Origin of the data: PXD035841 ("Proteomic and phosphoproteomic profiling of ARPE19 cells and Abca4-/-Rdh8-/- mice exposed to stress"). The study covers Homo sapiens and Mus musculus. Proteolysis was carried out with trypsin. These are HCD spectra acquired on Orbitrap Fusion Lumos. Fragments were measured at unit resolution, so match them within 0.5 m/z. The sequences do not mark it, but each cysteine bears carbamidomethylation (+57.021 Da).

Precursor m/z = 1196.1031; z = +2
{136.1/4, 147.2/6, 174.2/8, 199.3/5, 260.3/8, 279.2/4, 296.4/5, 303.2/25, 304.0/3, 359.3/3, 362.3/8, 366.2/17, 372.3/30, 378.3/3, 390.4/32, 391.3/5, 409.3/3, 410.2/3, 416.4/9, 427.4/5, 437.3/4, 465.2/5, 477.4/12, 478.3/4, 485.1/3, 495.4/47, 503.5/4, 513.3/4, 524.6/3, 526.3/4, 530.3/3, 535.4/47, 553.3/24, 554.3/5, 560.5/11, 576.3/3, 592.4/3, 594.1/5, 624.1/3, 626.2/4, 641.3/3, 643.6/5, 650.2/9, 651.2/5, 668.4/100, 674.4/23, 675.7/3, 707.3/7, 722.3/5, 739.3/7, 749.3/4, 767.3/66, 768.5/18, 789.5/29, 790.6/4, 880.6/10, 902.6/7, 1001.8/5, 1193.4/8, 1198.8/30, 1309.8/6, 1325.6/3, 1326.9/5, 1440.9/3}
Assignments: 260.3 y2 +IK, 359.3 y3 +V, 416.4 y4 +G, 503.5 y5 +S, 560.5 y6 +G, 674.4 y7 +N, 789.5 y8 +D, 902.6 y9 +I, 1001.8 y10 +V, 554.3 b4, 526.3 a4, 641.3 a5, 136.1 imm Y, 790.6 y8 M+1
Putative IDs:
#1 [Carbamyl]-MESYDVIANQPVVIDNGSGVIK 0.85
Mods: carbamylation on the N-terminus; Calculated monoisotopic mass: 2390.1788 Da; Error: +5.4 ppm; Matched intensity: 16%; Observed mass: 2390.192 Da; Order not fixed by the main ion series: M1-Y4, D5-V12, I21-K22